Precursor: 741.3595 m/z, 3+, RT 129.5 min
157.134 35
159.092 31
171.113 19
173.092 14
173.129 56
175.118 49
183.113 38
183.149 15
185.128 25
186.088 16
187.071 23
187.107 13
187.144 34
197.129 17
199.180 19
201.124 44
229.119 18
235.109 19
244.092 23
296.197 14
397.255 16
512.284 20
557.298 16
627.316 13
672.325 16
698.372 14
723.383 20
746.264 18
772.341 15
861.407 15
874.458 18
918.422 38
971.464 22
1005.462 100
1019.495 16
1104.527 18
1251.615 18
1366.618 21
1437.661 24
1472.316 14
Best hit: VTLGGEDLADFVSGSFDDHIK
Probability correct: 99%
Runners-up: none
Mods: none | Molecular formula: C98H148N24O35 | Calculated monoisotopic mass: 2221.0539 Da | Protein match: FAD-binding 9, siderophore-interacting protein (viuB, Q1LFL0) | Protein's organism: Cupriavidus metallidurans | Neutral mass: 2221.057 Da
Annotation: int. LA-CO at 157.134, int. LG at 171.113, a2 at 173.129, b2-H2O at 183.113, int. LA at 185.128, int. GE at 187.071, int. VS at 187.107, b2 at 201.124, int. DL at 229.119, int. SF at 235.109, int. GGE at 244.092, b3-H2O at 296.197, y3 at 397.255, y4 at 512.284, b6 at 557.298, y5 at 627.316, b7 at 672.325, y7 at 861.407, y8 at 918.422, b10 at 971.464, y9 at 1005.462, y10 at 1104.527, y11 at 1251.615, y12 at 1366.618, y13 at 1437.661

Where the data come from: This sample is of Cupriavidus metallidurans CH34 origin. Sample details: medium: Tris-buffered mineral salt medium with sodium gluconate. The protease used was trypsin. Instrument: Orbitrap Exploris 480 (fragmentation by HCD).